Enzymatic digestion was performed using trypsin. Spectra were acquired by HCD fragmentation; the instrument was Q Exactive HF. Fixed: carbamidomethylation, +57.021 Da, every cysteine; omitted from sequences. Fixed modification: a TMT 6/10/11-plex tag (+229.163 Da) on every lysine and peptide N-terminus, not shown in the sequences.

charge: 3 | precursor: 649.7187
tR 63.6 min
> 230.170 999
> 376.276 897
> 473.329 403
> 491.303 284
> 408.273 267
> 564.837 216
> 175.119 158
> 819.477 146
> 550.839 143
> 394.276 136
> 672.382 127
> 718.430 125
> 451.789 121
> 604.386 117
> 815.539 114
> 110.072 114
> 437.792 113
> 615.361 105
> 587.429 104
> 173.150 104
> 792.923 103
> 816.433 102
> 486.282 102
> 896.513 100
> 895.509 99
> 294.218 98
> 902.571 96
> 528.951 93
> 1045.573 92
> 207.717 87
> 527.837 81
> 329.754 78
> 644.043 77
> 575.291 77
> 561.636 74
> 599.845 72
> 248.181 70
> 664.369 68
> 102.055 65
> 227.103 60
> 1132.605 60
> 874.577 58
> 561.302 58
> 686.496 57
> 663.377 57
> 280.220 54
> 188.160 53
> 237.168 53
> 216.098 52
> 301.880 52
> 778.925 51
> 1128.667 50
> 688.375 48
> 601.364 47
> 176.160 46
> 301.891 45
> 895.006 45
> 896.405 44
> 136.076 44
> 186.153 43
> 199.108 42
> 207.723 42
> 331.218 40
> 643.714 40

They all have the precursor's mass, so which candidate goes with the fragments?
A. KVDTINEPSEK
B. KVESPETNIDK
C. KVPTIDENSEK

Final answer: B, KVESPETNIDK. Matching the b and y ions to the spectrum gives 7 for A, 18 for B and 4 for C.

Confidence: 0.99
Fragment ions:
y1	376.28
y2	491.30
y3	604.39
y4	718.43
y5	819.48
y7	1045.57
y8	1132.61
b1	587.43
b1++	294.22
b2	686.50
b3	815.54
b3++	408.27
b4	902.57
b4++	451.79
b6	1128.67
b6++	564.84
b7++	615.36
b8++	672.38
b8-H2O++	663.38
a4	874.58
parent-H2O+++	643.71
parent-NH3+++	644.04
PE-CO internal	199.11
TN internal	216.10
PE internal	227.10
imm E	102.06
cleaved tag	230.17